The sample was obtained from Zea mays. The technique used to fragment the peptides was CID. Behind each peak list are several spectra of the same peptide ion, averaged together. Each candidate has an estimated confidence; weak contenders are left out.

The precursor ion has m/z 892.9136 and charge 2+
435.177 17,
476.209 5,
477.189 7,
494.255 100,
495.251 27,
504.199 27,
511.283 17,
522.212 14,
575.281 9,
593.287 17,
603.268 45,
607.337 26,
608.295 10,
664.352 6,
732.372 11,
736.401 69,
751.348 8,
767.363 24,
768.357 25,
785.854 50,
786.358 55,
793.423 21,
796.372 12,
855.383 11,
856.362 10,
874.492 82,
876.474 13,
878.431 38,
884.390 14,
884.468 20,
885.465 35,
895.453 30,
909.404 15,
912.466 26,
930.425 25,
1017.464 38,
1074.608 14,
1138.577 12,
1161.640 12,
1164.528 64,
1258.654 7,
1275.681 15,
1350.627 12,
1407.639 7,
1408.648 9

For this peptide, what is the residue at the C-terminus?
K, lysine.

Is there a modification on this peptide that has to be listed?
Yes. Present: carbamidomethylation on C10.

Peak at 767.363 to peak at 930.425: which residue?
It works out to 163.062, which fits tyrosine (Y) (residue mass 163.063).

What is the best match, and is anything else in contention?
1. DVYGSVFSYC[Carbamidomethyl]LPSYK (confidence 0.99)

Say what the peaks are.
494.255  y4
1164.528  y9
786.358  y13^2+i
785.854  y13^2
603.268  b6-H2O
1017.464  y8
495.251  y4+i
504.199  b5-H2O
607.337  y5
930.425  y7
768.357  b7
767.363  y6
435.177  b4
522.212  b5
884.390  precursor-NH3^2
1350.627  y11
855.383  b8
1408.648  y12+i
1407.639  y12